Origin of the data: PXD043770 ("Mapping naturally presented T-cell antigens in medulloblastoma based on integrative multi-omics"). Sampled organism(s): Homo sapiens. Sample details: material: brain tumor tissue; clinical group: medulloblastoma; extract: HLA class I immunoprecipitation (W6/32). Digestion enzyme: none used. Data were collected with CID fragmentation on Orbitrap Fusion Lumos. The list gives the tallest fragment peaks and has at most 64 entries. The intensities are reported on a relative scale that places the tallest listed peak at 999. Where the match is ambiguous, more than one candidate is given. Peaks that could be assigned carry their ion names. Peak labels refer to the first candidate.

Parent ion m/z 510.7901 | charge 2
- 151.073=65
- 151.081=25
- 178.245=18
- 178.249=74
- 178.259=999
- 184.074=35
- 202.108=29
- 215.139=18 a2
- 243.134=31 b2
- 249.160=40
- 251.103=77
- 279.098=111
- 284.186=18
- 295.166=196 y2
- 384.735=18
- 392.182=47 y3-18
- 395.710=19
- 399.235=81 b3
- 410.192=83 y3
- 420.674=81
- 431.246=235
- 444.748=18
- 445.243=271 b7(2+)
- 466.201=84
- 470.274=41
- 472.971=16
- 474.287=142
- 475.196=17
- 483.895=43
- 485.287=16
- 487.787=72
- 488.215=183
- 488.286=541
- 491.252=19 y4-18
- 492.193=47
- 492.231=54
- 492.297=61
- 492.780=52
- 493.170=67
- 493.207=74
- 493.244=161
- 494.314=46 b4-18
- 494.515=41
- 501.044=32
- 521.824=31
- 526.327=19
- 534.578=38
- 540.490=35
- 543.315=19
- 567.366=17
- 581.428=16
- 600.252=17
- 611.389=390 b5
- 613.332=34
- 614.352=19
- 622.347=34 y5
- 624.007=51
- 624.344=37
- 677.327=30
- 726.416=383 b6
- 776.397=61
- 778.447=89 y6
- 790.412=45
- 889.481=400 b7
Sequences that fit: {"IERLVDYL": "99%"}
Modified residues: none
Elemental formula: C47H77N11O14
Monoisotopic mass: 1019.5651 Da
Precursor error: +0.5 ppm
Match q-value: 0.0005
Neutral mass: 1019.566 Da